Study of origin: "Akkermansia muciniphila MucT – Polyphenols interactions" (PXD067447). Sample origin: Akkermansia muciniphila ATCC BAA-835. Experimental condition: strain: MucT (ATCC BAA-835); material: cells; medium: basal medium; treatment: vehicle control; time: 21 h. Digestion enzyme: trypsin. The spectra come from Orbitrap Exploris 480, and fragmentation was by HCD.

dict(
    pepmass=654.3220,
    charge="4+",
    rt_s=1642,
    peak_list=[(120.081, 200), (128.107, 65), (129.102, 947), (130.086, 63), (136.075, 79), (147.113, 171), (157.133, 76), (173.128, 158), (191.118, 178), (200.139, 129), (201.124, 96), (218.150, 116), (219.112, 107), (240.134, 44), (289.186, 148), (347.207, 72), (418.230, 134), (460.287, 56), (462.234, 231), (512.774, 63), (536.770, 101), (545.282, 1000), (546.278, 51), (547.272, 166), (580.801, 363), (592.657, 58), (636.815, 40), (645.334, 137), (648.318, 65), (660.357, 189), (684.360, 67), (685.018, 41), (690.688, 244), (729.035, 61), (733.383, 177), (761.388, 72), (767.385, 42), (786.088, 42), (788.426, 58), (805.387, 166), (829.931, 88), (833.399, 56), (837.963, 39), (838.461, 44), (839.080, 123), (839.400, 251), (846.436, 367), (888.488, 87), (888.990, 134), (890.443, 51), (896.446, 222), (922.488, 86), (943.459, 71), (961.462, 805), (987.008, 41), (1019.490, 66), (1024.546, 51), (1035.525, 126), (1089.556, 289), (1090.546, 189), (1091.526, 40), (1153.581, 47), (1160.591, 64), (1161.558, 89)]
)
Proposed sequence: VTDDNPEGKYQTLEKYGTDLTAR, 99%
Calculated mass: 2613.2558 Da
Precursor error: +1.2 ppm
Explained intensity: 20%
Bonds covered: 13 of 22
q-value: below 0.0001
Source protein: Chaperone protein ClpB (clpB, B2UQD4)
Protein positions: 148-170
Protein's organism: Akkermansia muciniphila
Order not fixed by the main ion series: D3-N5, G8-K9, Y10-Q11, T12-L13, G17-D19, T21-R23
Peaks accounted for:
  136.075 imm Y
  173.128 a2
  201.124 b2
  347.207 y3
  460.287 y4
  512.774 y9^2
  684.360 y12^2
  690.688 y18^3
  733.383 y7
  805.387 y21^3
  829.931 y14^2
  839.080 y22^3
  896.446 y8
  922.488 y16^2
  987.008 y17^2
  1024.546 y9
  1035.525 y18^2
  1153.581 y10
Probably co-isolated: FAKDWLEEAAK, 2+, precursor 654.33. Ions: y1 147.113, y2 218.150, b2 219.112, y3 289.186, y4 418.230, b4 462.234, y5 547.272, b5 648.318, y6 660.357, y7 846.436, b7 890.443, y8 961.462, y9 1089.556, y10 1160.591, b10 1161.558